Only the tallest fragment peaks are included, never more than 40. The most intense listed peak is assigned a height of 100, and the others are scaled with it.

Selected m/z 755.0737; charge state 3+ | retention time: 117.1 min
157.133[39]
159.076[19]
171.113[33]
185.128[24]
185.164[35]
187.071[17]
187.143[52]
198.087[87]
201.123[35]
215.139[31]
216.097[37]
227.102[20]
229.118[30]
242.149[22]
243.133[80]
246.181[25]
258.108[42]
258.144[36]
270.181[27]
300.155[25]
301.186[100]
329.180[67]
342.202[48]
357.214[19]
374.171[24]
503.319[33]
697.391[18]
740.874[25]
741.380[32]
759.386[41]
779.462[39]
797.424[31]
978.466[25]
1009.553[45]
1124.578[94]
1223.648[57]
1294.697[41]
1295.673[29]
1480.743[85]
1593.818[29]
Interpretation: no reliable match

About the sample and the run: The sample was taken from Streptococcus mutans serotype C. Sample conditions: material: cytoplasmic membrane; medium: Terleckyj defined medium; genotype: sfp deletion. The protein sample was treated with trypsin for digestion. Source instrument: Q Exactive HF.